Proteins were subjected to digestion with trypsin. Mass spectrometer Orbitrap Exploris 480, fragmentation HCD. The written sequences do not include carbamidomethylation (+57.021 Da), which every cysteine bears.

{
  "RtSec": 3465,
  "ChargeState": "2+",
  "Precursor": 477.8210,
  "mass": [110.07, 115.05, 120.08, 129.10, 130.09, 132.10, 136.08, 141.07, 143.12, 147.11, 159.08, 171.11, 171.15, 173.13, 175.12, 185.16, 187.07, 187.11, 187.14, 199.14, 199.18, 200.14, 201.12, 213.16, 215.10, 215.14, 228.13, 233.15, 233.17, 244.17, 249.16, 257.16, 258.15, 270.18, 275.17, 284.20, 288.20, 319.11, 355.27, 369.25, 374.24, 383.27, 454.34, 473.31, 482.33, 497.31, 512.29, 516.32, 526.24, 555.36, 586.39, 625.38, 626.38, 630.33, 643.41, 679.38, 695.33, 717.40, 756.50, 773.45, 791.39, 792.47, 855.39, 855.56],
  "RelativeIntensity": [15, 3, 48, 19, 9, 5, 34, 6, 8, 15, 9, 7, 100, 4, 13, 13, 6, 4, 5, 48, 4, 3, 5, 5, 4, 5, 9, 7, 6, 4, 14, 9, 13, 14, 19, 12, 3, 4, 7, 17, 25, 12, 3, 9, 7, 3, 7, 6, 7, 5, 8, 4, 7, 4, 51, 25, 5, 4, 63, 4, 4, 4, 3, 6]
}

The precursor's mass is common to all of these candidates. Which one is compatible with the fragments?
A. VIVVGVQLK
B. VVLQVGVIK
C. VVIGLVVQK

(C)
Matched ions (b and y): 5 for A, 5 for B and 11 for C.

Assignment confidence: 0.99
Ions assigned: 129.10 [y1-H2O], 130.09 [y1-NH3], 143.12 [int. IG-CO], 147.11 [y1], 171.11 [int. IG], 171.15 [a2], 185.16 [int. VI-CO], 199.14 [b2], 200.14 [int. VQ-CO], 213.16 [int. VI], 228.13 [int. VQ], 257.16 [y2-H2O], 258.15 [y2-NH3], 270.18 [int. VIG], 275.17 [y2], 284.20 [int. IGL], 369.25 [b4], 374.24 [y3], 383.27 [int. VIGL], 454.34 [a5], 473.31 [y4], 482.33 [b5], 586.39 [y5], 626.38 [y6-NH3], 643.41 [y6], 756.50 [y7], 855.56 [y8]